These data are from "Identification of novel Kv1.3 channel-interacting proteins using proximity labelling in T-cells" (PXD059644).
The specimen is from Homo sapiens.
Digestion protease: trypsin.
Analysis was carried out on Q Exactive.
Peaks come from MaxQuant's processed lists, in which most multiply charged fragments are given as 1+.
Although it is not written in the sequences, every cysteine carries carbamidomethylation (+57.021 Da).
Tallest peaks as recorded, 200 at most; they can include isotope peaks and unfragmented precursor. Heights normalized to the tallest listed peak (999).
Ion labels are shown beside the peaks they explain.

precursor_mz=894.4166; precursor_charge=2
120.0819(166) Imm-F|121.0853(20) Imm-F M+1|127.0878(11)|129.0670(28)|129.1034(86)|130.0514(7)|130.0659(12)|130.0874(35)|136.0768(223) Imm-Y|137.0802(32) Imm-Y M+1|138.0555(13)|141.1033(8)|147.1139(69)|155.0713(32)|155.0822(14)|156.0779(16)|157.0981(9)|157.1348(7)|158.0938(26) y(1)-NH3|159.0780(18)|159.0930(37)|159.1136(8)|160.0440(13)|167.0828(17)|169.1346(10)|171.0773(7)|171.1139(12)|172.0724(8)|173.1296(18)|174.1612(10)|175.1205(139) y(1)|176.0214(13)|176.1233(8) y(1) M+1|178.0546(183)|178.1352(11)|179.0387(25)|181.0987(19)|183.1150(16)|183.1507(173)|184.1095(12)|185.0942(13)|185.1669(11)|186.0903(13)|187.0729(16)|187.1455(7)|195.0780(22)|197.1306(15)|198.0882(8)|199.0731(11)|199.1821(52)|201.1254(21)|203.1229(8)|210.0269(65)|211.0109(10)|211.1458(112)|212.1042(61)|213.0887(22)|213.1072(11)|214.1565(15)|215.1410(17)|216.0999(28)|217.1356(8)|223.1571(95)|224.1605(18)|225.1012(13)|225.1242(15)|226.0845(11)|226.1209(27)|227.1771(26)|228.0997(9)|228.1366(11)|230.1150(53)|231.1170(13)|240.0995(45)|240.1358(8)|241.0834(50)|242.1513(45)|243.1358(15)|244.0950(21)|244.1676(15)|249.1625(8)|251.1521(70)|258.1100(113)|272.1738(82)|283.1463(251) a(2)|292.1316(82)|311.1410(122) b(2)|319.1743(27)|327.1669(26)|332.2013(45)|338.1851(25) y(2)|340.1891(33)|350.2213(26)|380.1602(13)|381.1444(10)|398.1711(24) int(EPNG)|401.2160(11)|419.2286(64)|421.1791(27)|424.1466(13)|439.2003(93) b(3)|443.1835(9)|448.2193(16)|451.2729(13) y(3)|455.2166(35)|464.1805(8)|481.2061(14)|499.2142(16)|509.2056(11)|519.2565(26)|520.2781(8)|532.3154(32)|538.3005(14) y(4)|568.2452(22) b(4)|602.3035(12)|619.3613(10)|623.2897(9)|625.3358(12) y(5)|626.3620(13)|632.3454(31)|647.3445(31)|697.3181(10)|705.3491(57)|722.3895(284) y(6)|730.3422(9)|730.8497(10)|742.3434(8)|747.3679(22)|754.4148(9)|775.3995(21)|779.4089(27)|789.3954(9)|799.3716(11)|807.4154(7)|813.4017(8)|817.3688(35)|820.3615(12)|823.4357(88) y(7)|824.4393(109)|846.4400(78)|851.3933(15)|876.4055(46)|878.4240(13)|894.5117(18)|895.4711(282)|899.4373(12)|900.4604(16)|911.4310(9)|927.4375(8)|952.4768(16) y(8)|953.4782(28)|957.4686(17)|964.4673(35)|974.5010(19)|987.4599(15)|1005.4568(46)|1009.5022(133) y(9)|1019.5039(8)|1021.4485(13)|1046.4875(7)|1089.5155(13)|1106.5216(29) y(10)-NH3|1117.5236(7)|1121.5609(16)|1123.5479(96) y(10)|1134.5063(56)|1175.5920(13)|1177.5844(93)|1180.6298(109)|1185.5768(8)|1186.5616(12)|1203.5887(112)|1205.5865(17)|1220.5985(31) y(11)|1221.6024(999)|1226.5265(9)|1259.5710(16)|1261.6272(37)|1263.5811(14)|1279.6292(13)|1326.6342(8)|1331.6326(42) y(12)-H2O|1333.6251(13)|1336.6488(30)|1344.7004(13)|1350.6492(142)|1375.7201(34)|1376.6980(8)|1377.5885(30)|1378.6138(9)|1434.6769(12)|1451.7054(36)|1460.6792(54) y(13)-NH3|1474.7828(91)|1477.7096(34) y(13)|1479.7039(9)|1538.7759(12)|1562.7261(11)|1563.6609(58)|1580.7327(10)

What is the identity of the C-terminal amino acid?
R = arginine.

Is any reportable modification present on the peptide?
No modifications to list.

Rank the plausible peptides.
1. FYQEPNGETPSSLYR, 99%

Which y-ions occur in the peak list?
y1, y2, y3, y4, y5, y6, y7, y8, y9, y10, y11 and y13.

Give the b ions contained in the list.
b2, b3 and b4.